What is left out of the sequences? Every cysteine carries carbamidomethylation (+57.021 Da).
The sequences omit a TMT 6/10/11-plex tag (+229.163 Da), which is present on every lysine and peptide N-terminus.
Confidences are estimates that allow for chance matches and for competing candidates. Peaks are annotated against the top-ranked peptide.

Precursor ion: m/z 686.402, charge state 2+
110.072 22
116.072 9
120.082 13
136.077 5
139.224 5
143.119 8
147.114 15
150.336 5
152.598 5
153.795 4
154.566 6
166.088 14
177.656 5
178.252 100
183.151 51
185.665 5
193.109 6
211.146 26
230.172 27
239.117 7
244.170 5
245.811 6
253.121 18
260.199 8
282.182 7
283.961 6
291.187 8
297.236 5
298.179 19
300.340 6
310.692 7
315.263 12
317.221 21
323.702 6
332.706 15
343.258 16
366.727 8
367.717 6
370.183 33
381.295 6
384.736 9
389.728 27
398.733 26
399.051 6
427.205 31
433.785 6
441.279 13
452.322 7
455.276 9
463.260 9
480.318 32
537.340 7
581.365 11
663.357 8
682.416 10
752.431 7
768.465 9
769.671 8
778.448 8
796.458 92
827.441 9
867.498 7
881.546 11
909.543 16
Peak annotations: 110.072 [H immonium]; 120.082 [F immonium]; 166.088 [y1]; 230.172 [intact tag]; 253.121 [y2]; 298.179 [int(PLS)]; 315.263 [a1]; 343.258 [b1]; 389.728 [b5-H2O++]; 398.733 [b5++]; 452.322 [a2]; 455.276 [b6++]; 463.260 [y4]; 480.318 [b2]; 581.365 [b3]; 682.416 [b4]; 768.465 [a5]; 778.448 [b5-H2O]; 796.458 [b5]; 881.546 [a6]; 909.543 [b6]
Possible sequences:
  IHTTNIPLSF (99%)
Modifications: only the fixed ones | Calculated mass: 1370.7761 Da | Matched intensity: 43% | Backbone bonds with an ion: 8 of 9 | Protein: GerMN domain-containing protein (Dhaf_0896, B8FY72) | Location: 234-243 | Organism: Desulfitobacterium hafniense | Peptide ends: one end was not made by the enzyme | Order not fixed by the main ion series: P7-L8

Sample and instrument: Sample species: Desulfitobacterium hafniense DCB-2. Sample details: strain: DCB-2; material: cells; extract: OFF-Gel peptide fraction; fraction: 09. Digestion: trypsin. Instrument = Orbitrap Fusion Lumos; fragmentation = HCD.